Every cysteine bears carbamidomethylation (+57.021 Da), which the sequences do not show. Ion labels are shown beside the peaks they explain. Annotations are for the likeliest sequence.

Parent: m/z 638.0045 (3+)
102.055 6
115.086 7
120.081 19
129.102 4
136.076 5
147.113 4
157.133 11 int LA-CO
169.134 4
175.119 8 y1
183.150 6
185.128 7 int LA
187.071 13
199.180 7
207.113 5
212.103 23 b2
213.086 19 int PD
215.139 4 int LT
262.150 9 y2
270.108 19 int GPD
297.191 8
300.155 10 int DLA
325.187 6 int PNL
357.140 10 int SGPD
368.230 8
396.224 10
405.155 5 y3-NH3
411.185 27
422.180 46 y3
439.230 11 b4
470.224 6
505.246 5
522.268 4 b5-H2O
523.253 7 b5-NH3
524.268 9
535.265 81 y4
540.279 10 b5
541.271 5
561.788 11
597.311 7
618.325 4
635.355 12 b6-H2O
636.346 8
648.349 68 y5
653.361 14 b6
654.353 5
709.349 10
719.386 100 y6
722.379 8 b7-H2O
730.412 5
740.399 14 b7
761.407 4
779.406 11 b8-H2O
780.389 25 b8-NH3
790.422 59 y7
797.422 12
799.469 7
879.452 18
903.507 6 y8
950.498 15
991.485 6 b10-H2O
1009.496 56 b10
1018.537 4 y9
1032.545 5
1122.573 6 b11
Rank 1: NPNLTLSGPDLAALLCSR
Certainty: 95%
Modified residues: only the fixed ones | Calculated monoisotopic mass: 1910.9884 Da | Precursor error: +1.7 ppm | Bond coverage: 14 of 17 | Measured neutral mass: 1910.992 Da

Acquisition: Digested with trypsin. Instrument used: Orbitrap Exploris 480. Fragmentation used: HCD.